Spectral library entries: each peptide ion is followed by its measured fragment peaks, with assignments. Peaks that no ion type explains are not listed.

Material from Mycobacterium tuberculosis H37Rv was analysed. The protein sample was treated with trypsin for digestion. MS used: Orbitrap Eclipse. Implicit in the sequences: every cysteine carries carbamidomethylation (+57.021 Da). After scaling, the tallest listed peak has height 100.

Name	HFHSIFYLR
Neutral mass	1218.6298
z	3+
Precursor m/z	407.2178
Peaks
m/z 110.071 | I 81 | annotation immonium H
m/z 120.081 | I 77 | annotation immonium F
m/z 136.076 | I 63 | annotation immonium Y
m/z 158.092 | I 17 | annotation y1-NH3
m/z 175.119 | I 75 | annotation y1
m/z 211.600 | I 37 | annotation b3(2+)
m/z 255.116 | I 17 | annotation b4(2+)
m/z 257.138 | I 17 | annotation a2
m/z 271.177 | I 31 | annotation y2-NH3
m/z 285.136 | I 51 | annotation b2
m/z 288.205 | I 35 | annotation y2
m/z 404.184 | I 81 | annotation b3-H2O
m/z 451.268 | I 52 | annotation y3
m/z 491.216 | I 22 | annotation b4-H2O
m/z 598.337 | I 100 | annotation y4
$$$$
Conf.: secure, 99%

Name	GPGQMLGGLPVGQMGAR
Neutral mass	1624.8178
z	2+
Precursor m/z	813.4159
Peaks
m/z 127.087 | I 9 | annotation a2
m/z 129.066 | I 4 | annotation GA internal
m/z 155.081 | I 6 | annotation b2
m/z 175.119 | I 19 | annotation y1
m/z 186.088 | I 3 | annotation GQ internal
m/z 212.103 | I 6 | annotation b3
m/z 229.130 | I 15 | annotation y2-NH3
m/z 283.142 | I 18 | annotation PGQ internal
m/z 303.176 | I 8 | annotation y3
m/z 323.137 | I 10 | annotation b4-NH3
m/z 340.162 | I 19 | annotation b4
m/z 434.219 | I 5 | annotation y4
m/z 454.179 | I 10 | annotation b5-NH3
m/z 471.203 | I 9 | annotation b5
m/z 567.265 | I 10 | annotation b6-NH3
m/z 584.284 | I 8 | annotation b6
m/z 619.297 | I 12 | annotation y6
m/z 793.403 | I 10 | annotation b9-H2O
m/z 804.408 | I 5 | annotation parent-H2O(2+)
m/z 811.412 | I 5 | annotation b9
m/z 815.421 | I 88 | annotation y8
m/z 928.495 | I 12 | annotation y9
m/z 985.530 | I 22 | annotation y10
m/z 1042.548 | I 100 | annotation y11
m/z 1155.630 | I 54 | annotation y12
m/z 1286.672 | I 27 | annotation y13
m/z 1287.672 | I 27 | annotation y13 iso1
m/z 1471.735 | I 5 | annotation y15
$$$$
Conf.: secure, 99%